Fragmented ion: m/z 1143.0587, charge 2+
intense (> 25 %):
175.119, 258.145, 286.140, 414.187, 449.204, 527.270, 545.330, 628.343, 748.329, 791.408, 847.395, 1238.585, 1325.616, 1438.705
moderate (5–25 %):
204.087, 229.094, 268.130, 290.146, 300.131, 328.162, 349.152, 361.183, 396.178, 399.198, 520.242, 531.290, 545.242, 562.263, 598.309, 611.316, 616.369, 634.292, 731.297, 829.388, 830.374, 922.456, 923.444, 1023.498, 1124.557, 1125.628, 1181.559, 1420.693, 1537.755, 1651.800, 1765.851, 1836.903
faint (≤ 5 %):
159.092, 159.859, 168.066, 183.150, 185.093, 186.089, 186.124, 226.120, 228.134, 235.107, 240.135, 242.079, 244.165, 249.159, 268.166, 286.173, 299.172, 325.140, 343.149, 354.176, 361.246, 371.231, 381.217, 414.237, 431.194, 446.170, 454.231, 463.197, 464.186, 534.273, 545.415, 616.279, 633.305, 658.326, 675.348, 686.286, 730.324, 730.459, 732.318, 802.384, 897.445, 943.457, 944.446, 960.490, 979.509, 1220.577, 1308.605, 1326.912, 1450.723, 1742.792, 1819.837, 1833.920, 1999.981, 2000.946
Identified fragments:
- y6, 628.34
- b2, 286.14
- y14, 1438.71
- a2, 258.15
- y13, 1325.62
- b7, 847.40
- y7, 791.41
- y12, 1238.59
- y1, 175.12
- b3, 449.20
- b6, 748.33
- y3, 361.18
- y15, 1537.76
- y11, 1181.56
- b4, 520.24
- b7-NH3, 830.37
- y9, 1023.50
- y8, 922.46
- y17, 1765.85
- y16, 1651.80
- b6-NH3, 731.30
- y18, 1836.90
- internal-NNV, 328.16
- internal-NN, 229.09
- y6-NH3, 611.32
- internal-YAN, 349.15
- y10, 1124.56
- b2-H2O, 268.13
- b7-H2O, 829.39
- y5, 531.29
- internal-ANN, 300.13
- y2, 290.15
- internal-ANNV, 399.20
- b5, 634.29
- y14-H2O, 1420.69
- b3-H2O, 431.19
- y19, 1999.98
- internal-AN, 186.09
- internal-PGIAD, 454.23
- internal-YANN, 463.20
- y13-NH3, 1308.61
- internal-NVLS, 414.24
- b5-H2O, 616.28
- b8, 960.49
- b8-NH3, 943.46
- internal-YA, 235.11
- internal-PGI, 268.17
- b6-H2O, 730.32
- y12-H2O, 1220.58
First choice: [+57.0215]-DLYANNVLSGGTTMYPGIADR
Certainty: less likely, 35%
Other contenders: D[+57.0215]LYANNVLSGGTTMYPGIADR (less likely, 20%); other (about even, 45%)
Localization is not certain.

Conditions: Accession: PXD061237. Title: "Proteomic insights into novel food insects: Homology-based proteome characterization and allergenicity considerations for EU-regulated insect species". Sample details: material: dried whole insect powder. The protease here was trypsin. These spectra were measured on Q Exactive HF.